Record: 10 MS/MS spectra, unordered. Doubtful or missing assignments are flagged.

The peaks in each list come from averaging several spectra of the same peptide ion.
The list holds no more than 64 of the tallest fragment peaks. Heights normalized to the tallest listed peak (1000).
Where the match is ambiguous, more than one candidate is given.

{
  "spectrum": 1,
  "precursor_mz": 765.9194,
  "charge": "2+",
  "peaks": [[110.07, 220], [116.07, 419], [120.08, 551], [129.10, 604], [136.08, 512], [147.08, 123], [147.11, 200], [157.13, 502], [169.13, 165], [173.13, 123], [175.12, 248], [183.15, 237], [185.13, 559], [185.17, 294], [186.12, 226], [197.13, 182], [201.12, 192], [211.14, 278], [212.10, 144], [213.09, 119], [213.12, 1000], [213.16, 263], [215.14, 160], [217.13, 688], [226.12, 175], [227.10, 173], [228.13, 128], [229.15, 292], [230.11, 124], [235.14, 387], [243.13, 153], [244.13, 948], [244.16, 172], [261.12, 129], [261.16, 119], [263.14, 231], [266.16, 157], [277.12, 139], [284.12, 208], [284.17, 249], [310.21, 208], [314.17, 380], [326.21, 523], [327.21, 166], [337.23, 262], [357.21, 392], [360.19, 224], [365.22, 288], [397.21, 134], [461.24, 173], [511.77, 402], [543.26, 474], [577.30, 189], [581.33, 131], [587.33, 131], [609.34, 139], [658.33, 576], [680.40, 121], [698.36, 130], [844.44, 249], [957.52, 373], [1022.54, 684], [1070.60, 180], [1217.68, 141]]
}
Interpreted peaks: 147.11 y1, 284.17 y2, 587.33 y5, 844.44 y7, 957.52 y8, 1070.60 y9, 1217.68 y10, 609.34 y10^2, 185.13 b2, 314.17 b3, 461.24 b4, 129.10 y1-H2O, 266.16 y2-H2O, 698.36 y6-NH3, 157.13 a2, 110.07 imm(H), 120.08 imm(F)
What it could be:
1. ALEFLLEQGFVHK	0.99
Intensity explained: 27%

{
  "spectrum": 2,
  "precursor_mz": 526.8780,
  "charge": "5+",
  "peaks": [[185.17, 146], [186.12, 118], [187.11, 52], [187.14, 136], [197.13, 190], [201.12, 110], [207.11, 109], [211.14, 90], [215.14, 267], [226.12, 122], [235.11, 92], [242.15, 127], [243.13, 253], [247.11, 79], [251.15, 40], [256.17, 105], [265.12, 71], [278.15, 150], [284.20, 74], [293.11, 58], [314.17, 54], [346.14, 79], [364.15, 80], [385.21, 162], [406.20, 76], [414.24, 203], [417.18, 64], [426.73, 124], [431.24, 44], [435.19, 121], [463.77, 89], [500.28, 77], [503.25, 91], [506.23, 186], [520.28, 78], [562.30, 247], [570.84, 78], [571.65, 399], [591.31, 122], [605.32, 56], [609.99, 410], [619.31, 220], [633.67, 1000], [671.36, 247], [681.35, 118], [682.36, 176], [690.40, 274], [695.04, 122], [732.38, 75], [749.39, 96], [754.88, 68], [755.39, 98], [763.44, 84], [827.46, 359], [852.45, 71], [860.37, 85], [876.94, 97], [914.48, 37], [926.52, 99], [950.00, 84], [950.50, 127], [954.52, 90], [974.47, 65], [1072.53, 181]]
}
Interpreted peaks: 278.15 y2, 562.30 y5, 690.40 y6, 827.46 y7, 414.24 y7^2, 926.52 y8, 463.77 y8^2, 570.84 y10^2, 571.65 y15^3, 914.48 y16^2, 609.99 y16^3, 950.00 y17^2, 633.67 y17^3, 671.36 y18^3, 695.04 y19^3, 749.39 y20^3, 256.17 b3, 385.21 b4, 619.31 b6, 591.31 a6, 186.12 KG internal, 187.11 SV internal, 187.14 TL-CO internal, 197.13 TL-H2O internal, 201.12 VT internal, 207.11 YA-CO internal, 215.14 TL internal, 235.11 YA internal, 243.13 IE internal, 265.12 EY-CO internal, 293.11 EY internal, 314.17 AIE internal, 346.14 EYA-H2O internal, 364.15 EYA internal, 406.20 IEY internal, 950.50 y17^2 M+1
What it could be:
1. AAIEYAIAN[+0.9840]DRDSVTLVHKGNIMK	0.99
Intensity explained: 70%

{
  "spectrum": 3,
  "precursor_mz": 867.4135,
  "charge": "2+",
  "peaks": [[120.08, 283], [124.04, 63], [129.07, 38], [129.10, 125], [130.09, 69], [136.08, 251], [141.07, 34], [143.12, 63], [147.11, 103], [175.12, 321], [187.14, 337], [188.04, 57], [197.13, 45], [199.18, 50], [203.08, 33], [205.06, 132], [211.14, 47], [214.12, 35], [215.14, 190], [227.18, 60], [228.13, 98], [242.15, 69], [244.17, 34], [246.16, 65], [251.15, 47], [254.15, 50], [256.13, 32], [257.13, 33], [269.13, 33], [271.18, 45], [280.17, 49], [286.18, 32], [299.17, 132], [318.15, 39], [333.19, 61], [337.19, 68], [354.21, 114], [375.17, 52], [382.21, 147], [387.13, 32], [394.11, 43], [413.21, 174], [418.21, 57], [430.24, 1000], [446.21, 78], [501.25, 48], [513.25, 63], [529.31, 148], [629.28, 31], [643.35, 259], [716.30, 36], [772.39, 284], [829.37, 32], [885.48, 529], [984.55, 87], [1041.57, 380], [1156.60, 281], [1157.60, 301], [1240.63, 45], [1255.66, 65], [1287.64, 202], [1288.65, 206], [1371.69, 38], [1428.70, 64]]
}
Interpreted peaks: 175.12 y1, 246.16 y2, 333.19 y3, 430.24 y4, 529.31 y5, 129.07 b2, 242.15 b3, 299.17 b4, 446.21 b5, 413.21 y4-NH3, 382.21 b5-CH4SO, 513.25 b6-CH4SO, 271.18 a4, 418.21 a5, 228.13 GLG internal, 256.13 PSA internal, 318.15 LGM[+15.9949] internal, 375.17 GLGM[+15.9949] internal, 394.11 M[+15.9949]MD internal
What it could be:
1. AGLGM[+15.9949]MDGVLEN[+0.9840]VPSAR	0.98
Intensity explained: 33%

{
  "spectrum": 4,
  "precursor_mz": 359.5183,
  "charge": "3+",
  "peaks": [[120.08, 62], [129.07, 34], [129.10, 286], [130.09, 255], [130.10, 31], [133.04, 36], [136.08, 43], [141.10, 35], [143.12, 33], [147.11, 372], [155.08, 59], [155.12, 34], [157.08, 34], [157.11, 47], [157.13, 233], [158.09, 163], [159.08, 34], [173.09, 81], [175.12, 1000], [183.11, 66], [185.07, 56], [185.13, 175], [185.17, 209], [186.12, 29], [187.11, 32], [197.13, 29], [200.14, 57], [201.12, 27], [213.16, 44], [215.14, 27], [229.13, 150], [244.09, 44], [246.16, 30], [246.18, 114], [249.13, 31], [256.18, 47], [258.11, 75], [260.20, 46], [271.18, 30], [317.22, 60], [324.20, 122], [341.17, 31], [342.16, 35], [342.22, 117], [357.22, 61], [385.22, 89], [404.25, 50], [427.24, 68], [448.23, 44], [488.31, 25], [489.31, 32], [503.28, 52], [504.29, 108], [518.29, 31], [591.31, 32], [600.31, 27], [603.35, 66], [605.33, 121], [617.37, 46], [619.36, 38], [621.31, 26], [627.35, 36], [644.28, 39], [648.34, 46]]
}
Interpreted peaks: 147.11 y1, 246.18 y2, 317.22 y3, 404.25 y4, 621.31 y6, 185.13 b2, 385.22 b4, 129.10 y1-H2O, 130.09 y1-NH3, 157.13 a2, 357.22 a4, 258.11 EAG internal, 133.04 imm(C(cam))
What it could be:
1. ALAEAGC[+57.0215]SAVK	0.99
Intensity explained: 33%

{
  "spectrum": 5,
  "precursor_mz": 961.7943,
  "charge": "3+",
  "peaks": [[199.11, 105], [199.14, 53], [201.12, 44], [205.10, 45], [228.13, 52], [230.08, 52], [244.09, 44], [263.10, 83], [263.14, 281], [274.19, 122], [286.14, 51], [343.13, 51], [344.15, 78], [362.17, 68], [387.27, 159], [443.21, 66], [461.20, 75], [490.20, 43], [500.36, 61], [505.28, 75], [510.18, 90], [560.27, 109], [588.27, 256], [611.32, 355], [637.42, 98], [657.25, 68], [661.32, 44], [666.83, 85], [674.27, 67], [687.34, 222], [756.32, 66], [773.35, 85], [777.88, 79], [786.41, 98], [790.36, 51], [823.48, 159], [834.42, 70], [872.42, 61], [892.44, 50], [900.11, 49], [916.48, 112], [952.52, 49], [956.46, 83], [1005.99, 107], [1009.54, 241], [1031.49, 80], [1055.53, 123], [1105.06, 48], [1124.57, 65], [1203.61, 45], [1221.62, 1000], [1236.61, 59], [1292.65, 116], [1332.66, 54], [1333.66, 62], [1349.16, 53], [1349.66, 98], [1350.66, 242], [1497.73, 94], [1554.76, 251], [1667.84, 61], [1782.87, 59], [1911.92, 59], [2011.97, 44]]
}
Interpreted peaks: 274.19 y2, 387.27 y3, 500.36 y4, 637.42 y5, 823.48 y7, 952.52 y8, 1009.54 y9, 505.28 y9^2, 1124.57 y10, 1221.62 y11, 611.32 y11^2, 1350.66 y12, 1497.73 y13, 1554.76 y14, 777.88 y14^2, 1667.84 y15, 834.42 y15^2, 1782.87 y16, 1911.92 y17, 956.46 y17^2, 1005.99 y18^2, 1055.53 y19^2, 1105.06 y20^2, 1349.16 y24^2, 1203.61 y11-H2O, 1332.66 y12-H2O, 666.83 y12-H2O^2, 510.18 b5-H2O, 657.25 b6-H2O, 756.32 b7-H2O, 199.14 VV internal, 205.10 GF internal, 244.09 GEG internal, 263.10 DF internal, 286.14 DLG internal, 344.15 VED internal, 362.17 DFV internal, 443.21 VVED internal, 588.27 PEDFV internal, 687.34 PEDFVV internal, 1333.66 y12-H2O M+1, 1349.66 y24^2 M+1
What it could be:
1. AN[+0.9840]PEDFVVVEDLGFEPDGEGEHILVR	0.99
Intensity explained: 75%

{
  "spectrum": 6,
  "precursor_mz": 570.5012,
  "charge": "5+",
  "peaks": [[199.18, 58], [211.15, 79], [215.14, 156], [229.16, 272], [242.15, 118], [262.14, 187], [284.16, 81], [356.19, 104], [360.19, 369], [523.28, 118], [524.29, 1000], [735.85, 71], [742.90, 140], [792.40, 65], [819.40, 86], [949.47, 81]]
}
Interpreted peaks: 819.40 y6, 735.85 y11^2, 792.40 y12^2, 242.15 b3, 356.19 b4
What it could be:
1. AIGNPVSTIVAELLDFFLEYHKDEK	0.60

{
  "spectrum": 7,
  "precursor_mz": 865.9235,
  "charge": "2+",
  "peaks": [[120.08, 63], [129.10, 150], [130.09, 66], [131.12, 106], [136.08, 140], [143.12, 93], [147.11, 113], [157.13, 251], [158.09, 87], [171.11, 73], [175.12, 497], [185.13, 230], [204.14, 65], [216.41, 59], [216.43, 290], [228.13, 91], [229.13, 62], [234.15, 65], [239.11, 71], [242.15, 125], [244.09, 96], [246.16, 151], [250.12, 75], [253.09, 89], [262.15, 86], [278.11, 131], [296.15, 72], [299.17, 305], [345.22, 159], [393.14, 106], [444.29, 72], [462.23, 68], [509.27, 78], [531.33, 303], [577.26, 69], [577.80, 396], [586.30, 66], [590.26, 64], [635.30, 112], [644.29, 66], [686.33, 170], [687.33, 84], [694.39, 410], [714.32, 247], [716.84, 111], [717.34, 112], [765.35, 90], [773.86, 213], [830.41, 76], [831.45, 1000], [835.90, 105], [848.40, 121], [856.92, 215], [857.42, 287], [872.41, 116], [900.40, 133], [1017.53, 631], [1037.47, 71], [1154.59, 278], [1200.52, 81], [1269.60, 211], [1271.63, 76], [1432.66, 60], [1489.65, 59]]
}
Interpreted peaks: 175.12 y1, 246.16 y2, 345.22 y3, 444.29 y4, 531.33 y5, 694.39 y6, 831.45 y7, 1017.53 y8, 509.27 y8^2, 1154.59 y9, 577.80 y9^2, 1269.60 y10, 716.84 y11^2, 773.86 y12^2, 830.41 y13^2, 185.13 b2, 299.17 b3, 462.23 b4, 577.26 b5, 714.32 b6, 900.40 b7, 1037.47 b8, 1200.52 b9, 644.29 b10^2, 158.09 y1-NH3, 229.13 y2-NH3, 765.35 y12-NH3^2, 157.13 a2, 686.33 a6, 872.41 a7, 856.92 p-H2O^2, 857.42 p-NH3^2, 143.12 VA-CO internal, 171.11 VA internal, 228.13 LN internal, 250.12 NY-CO internal, 253.09 DH internal, 278.11 NY internal, 393.14 NYD internal, 136.08 imm(Y), 687.33 a6 M+1, 717.34 y11^2 M+1
What it could be:
1. ALNYDHWHYSVVAR	0.99
Intensity explained: 80%

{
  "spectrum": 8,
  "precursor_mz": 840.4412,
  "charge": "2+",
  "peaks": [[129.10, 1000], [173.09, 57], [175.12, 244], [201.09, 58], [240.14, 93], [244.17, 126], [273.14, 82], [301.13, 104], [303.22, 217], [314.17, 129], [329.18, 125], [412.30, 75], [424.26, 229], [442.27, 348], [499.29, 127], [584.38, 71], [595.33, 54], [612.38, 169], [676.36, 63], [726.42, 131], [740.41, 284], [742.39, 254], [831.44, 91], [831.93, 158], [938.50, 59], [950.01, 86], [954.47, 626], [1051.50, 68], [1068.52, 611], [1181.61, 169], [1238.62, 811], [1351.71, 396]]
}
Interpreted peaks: 175.12 y1, 303.22 y2, 595.33 y4, 742.39 y5, 954.47 y7, 1068.52 y8, 1181.61 y9, 1238.62 y10, 1351.71 y11, 676.36 y11^2, 740.41 y12^2, 201.09 b2, 329.18 b3, 442.27 b4, 499.29 b5, 612.38 b6, 726.42 b7, 938.50 b9, 1051.50 y8-NH3, 424.26 b4-H2O, 173.09 a2, 584.38 a6, 831.44 p-H2O^2, 831.93 p-NH3^2, 412.30 KLGI internal
What it could be:
1. AEKLGINPDFYEKR	0.99
Intensity explained: 77%

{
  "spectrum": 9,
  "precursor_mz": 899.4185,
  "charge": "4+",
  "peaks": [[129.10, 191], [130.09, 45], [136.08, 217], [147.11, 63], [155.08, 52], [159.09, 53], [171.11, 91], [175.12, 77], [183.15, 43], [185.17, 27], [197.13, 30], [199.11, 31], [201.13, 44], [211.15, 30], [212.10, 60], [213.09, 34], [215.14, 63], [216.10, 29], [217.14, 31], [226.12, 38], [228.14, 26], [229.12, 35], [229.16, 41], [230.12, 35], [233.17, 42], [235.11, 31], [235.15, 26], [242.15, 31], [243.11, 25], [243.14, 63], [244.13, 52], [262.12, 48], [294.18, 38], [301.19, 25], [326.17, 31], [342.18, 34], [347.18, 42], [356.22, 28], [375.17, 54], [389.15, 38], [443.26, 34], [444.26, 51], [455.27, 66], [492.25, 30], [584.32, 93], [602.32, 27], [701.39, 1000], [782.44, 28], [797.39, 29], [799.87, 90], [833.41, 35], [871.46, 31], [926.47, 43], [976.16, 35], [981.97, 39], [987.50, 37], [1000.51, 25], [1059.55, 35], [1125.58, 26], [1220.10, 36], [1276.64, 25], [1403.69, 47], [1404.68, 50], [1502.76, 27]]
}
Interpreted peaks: 147.11 y1, 294.18 y2, 1059.55 y8, 1403.69 y11, 1502.76 y12, 833.41 y13^2, 926.47 y14^2, 375.17 b4, 129.10 y1-H2O, 130.09 y1-NH3, 981.97 y15-NH3^2, 347.18 a4, 136.08 imm(Y), 159.09 imm(W), 1404.68 y11 M+1
What it could be:
1. AAMTNQDYPTFN[+0.9840]FLQWYVSEQHEEEKLFK	0.45
2. AAMTN[+0.9840]QDYPTFNFLQWYVSEQHEEEKLFK	0.40
Positional isomers that this scan does not fully resolve.

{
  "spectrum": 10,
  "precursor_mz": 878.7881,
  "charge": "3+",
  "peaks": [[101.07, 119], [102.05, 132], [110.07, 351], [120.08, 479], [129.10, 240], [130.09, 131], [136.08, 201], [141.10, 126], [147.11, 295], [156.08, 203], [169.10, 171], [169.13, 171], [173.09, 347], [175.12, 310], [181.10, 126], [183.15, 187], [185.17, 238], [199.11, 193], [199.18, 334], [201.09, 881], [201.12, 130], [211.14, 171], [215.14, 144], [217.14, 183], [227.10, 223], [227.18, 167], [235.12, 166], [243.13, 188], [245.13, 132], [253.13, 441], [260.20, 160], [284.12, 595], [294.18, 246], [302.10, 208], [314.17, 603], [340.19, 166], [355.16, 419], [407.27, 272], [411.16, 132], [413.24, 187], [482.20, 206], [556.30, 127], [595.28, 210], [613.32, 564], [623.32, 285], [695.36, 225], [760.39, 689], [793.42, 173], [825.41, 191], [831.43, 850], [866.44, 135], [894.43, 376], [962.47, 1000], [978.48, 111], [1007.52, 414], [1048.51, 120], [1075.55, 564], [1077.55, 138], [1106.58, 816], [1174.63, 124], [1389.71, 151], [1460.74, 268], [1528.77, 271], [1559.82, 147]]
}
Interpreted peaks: 156.08 y1, 253.13 y2, 556.30 y4, 613.32 y5, 760.39 y6, 831.43 y7, 962.47 y8, 1075.55 y9, 1174.63 y10, 1528.77 y14, 201.09 b2, 314.17 b3, 413.24 b4, 894.43 b9, 1007.52 b10, 1106.58 b11, 1389.71 b14, 695.36 b14^2, 1460.74 b15, 1559.82 b16, 235.12 y2-H2O, 173.09 a2, 866.44 a9, 141.10 PA-CO internal, 169.10 PA internal, 215.14 EI-CO internal, 217.14 IM-CO internal, 243.13 EI internal, 245.13 IM internal, 284.12 PAD internal, 355.16 PADA internal, 411.16 GSEH internal, 102.05 imm(E), 110.07 imm(H), 120.08 imm(F)
What it could be:
1. AEIVAGSEHIVPADAVIMAFGFRPH	0.99
Intensity explained: 69%

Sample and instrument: The sample under study is from Escherichia coli. Fragmentation mode: HCD.